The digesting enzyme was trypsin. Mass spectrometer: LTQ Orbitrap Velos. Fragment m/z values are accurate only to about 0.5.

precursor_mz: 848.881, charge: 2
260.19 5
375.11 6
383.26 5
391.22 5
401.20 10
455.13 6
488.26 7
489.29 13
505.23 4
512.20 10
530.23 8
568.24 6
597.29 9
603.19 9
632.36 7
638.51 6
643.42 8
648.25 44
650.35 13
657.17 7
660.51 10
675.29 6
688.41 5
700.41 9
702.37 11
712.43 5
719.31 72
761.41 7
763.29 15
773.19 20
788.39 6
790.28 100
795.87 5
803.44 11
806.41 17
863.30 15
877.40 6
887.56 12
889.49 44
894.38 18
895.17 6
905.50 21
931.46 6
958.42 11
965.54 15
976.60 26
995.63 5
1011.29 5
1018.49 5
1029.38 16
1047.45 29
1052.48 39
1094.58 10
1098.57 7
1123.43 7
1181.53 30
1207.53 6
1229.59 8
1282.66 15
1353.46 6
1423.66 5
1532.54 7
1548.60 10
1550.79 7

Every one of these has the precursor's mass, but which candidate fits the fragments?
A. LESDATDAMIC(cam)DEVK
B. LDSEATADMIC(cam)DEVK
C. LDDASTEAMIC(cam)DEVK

Pick C, LDDASTEAMIC(cam)DEVK.

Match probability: 98%
Peak assignments: b6 = 603.19 | y5-H2O = 632.36 | y5 = 650.35 | y6 = 763.29 | b8 = 803.44 | y7-NH3 = 877.40 | y7 = 894.38 | y8 = 965.54 | b10 = 1047.45 | y9 = 1094.58 | b11 = 1207.53 | y11 = 1282.66 | a13 = 1423.66 | b14-H2O = 1532.54 | b14 = 1550.79